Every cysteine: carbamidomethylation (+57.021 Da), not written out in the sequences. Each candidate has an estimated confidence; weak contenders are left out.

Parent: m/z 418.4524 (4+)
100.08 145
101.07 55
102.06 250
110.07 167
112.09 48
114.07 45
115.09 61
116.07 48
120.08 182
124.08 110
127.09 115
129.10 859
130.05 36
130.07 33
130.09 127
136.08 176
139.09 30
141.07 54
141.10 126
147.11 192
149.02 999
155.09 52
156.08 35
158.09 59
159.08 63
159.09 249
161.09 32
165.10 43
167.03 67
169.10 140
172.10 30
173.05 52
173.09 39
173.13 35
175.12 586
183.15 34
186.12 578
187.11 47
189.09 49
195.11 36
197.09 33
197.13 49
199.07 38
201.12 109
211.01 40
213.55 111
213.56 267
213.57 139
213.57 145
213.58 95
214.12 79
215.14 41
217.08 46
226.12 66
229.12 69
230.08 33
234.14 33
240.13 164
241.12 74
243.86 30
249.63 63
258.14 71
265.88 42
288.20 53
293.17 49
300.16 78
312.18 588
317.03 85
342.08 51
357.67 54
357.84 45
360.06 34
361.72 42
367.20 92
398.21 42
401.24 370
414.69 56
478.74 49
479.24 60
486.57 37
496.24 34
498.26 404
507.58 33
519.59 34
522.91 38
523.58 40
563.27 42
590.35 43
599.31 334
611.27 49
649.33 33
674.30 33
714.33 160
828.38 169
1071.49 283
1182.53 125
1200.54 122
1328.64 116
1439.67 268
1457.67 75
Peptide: NVEKEDKNDTWHR, probability 99%
Intensity explained: 48% | Backbone bonds with an ion: 12 of 12 | Order not fixed by the main ion series: none
Annotated peaks: {"y1": 175.12, "y2": 312.18, "y3": 498.26, "y3(2+)": 249.63, "y4": 599.31, "y4(2+)": 300.16, "y5": 714.33, "y5(2+)": 357.67, "y6": 828.38, "y6(2+)": 414.69, "y7(2+)": 478.74, "y8": 1071.49, "y8(3+)": 357.84, "y9": 1200.54, "y10": 1328.64, "y11": 1457.67, "y11(3+)": 486.57, "y12(3+)": 519.59, "b2": 214.12, "b8(2+)": 479.24, "y1-NH3": 158.09, "y3-NH3(2+)": 241.12, "y9-H2O": 1182.53, "y11-H2O": 1439.67, "b2-NH3": 197.09, "a2": 186.12, "int DT-CO": 189.09, "int DT-H2O": 199.07, "int VE-CO": 201.12, "int DT": 217.08, "int VE": 229.12, "int ND": 230.08, "int EK-H2O": 240.13, "int EK": 258.14, "immonium E": 102.06, "immonium H": 110.07, "immonium R-NH3": 112.09, "immonium W": 159.09}

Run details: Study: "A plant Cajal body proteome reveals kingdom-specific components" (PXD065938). This one is from Nicotiana benthamiana. Sample conditions: material: leaf; extract: streptavidin-enriched biotinylated proteins; treatment: biotin labelling; method: Q Exactive HF, top7; pooled peak list. Cleaved with trypsin. Fragment m/z values are singly charged equivalents where a charge could be assigned, and as recorded otherwise.